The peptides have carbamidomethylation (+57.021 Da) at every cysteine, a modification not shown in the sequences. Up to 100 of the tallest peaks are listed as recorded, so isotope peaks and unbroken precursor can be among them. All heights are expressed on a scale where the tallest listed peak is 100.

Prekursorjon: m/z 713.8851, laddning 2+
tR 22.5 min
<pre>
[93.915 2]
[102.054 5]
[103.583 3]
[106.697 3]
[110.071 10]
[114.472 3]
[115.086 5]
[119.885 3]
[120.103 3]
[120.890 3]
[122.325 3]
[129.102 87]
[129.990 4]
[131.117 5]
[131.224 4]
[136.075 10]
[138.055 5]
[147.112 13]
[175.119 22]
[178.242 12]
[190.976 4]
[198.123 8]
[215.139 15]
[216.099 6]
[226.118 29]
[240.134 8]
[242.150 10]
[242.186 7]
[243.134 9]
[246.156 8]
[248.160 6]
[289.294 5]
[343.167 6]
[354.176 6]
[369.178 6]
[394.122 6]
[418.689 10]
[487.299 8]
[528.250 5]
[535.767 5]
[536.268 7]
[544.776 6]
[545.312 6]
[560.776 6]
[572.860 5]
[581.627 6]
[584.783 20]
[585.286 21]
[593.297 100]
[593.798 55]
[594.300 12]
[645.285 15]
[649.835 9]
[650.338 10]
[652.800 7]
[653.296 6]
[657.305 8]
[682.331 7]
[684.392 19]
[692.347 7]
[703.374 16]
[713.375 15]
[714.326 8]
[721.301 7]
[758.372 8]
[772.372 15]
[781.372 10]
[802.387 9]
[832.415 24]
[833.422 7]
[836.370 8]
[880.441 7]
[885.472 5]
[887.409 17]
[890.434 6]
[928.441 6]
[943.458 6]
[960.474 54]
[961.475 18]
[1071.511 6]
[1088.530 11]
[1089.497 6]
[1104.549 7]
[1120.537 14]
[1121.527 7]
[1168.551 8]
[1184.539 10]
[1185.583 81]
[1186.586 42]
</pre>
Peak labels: 175.119 [y1], 246.156 [y2], 487.299 [y4], 703.374 [y6], 832.415 [y7], 960.474 [y8], 1088.530 [y9], 1185.583 [y10], 593.297 [y10 2+], 649.835 [y11 2+], 242.186 [b2], 1071.511 [y9-NH3], 535.767 [y9-H2O 2+], 1168.551 [y10-NH3], 584.783 [y10-NH3 2+], 354.176 [PQQ internal], 102.054 [imm(E)], 585.286 [y10-NH3 2+ M+1], 593.798 [y10 2+ M+1], 594.300 [y10 2+ M+2], 650.338 [y11 2+ M+1], 833.422 [y7 M+1], 961.475 [y8 M+1], 1186.586 [y10 M+1]
Likeliest peptide: KIPQQESEQLAR
Assignment confidence: 99%
Modified residues: none
Monoisotopic mass: 1425.7576 Da
Precursor mass error: -1.4 ppm
Share of listed intensity explained: 49%
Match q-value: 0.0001
Order not shown by the fragments: S7-E8, Q9-L10

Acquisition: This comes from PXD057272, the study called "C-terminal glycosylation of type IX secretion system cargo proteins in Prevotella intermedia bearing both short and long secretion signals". Sample organism: Prevotella intermedia ATCC 25611 = DSM 20706. The study characterises C-terminal glycosylation and signal cleavage of type IX secretion system cargo proteins in Prevotella intermedia, which carry short or long C-terminal signal domains. Membrane and outer membrane vesicle fractions were partially deglycosylated, separated by SDS-PAGE into gel segments and analysed by LC-MS/MS; culture fluid proteins below 10 kDa were analysed to locate cleavage sites. The digesting enzyme was trypsin. Measured on Orbitrap Fusion Lumos.